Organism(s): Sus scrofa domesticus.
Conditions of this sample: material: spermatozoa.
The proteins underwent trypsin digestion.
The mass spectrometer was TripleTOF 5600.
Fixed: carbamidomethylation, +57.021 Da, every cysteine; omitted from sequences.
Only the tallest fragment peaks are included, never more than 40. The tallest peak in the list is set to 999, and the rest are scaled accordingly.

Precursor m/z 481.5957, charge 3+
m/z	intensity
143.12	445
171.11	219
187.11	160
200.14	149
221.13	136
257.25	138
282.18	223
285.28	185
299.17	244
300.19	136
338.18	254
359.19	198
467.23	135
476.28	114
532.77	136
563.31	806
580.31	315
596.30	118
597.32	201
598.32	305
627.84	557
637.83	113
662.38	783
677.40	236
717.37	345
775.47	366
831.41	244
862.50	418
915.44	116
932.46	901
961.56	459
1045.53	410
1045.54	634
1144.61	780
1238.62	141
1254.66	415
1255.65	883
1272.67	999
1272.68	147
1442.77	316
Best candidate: AVQVLTNHLEYR
ID confidence: 99%
Chemical formula: C64H103N19O19
Calculated monoisotopic mass: 1441.7678 Da
Explained intensity: 58%
Cleavages seen: 9 of 11
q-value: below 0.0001
Neutral mass: 1441.765 Da
Order not fixed by the main ion series: A1-V2, Y11-R12
Peak identities:
143.12  a2
171.11  b2
299.17  b3
338.18  y2
359.19  y5^2
467.23  y3
580.31  y4
627.84  y10-18^2
717.37  y5
831.41  y6
915.44  y7-17
932.46  y7
1045.54  y8
1144.61  y9
1254.66  y10-18
1255.65  y10-17
1272.67  y10
1442.77  parent